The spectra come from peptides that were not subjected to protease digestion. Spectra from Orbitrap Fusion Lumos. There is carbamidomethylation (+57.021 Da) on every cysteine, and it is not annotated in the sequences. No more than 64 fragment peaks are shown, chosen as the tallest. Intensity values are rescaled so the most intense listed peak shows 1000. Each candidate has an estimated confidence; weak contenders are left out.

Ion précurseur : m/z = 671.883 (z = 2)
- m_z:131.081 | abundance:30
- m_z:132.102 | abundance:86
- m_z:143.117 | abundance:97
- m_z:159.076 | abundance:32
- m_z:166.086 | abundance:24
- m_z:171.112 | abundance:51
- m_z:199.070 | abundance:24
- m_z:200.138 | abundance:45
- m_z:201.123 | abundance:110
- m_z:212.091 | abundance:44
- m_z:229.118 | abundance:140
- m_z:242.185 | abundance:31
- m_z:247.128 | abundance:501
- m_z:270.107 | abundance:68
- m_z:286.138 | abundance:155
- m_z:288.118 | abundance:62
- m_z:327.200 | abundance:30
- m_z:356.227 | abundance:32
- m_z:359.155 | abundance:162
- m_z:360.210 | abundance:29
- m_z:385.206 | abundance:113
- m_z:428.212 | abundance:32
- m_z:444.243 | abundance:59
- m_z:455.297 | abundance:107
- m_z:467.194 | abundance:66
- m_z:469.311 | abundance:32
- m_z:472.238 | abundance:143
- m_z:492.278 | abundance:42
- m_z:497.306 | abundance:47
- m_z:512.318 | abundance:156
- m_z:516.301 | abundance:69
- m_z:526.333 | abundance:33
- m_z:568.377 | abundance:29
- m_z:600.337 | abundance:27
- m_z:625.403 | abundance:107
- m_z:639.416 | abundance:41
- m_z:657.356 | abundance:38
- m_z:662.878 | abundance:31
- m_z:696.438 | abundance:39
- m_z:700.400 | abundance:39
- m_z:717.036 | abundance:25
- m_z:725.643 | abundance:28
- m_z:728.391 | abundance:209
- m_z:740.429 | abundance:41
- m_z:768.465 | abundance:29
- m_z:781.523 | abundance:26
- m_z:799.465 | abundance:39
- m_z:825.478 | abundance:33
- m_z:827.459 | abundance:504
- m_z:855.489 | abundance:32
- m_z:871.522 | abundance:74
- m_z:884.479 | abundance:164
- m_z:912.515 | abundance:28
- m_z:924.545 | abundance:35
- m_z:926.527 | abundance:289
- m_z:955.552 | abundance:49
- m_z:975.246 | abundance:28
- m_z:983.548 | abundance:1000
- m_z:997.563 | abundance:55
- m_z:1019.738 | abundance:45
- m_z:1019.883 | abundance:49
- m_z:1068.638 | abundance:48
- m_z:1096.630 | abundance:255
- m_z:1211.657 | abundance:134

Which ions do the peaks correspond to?
y1 +L = 132.102, y2 +D = 247.128, y3 +I = 360.210, y5 +VG = 516.301, y9 = 871.522, b2 +AS = 159.076, b3 +E = 288.118, b4 +A = 359.155, b5 +I = 472.238, b6 +K = 600.337, b7 +G = 657.356, b8 +A = 728.391, b9 +V = 827.459, b10 +V = 926.527, b11 +G = 983.548, b11 2+ = 492.278, b12 +I = 1096.630, b13 +D = 1211.657, y2-H2O = 229.118, b3-H2O = 270.107, a2 = 131.081, a5 = 444.243, a8 = 700.400, a9 = 799.465, a11 = 955.552, a12 = 1068.638, p-H2O 2+ = 662.878, int AV-CO = 143.117, int AV = 171.112, int IK = 242.185, int GID = 286.138, int GAVV = 327.200, int KGAV = 356.227, int VGID = 385.206

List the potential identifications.
ASEAIKGAVVGIDL
How sure: 0.99
Other possibilities: nothing close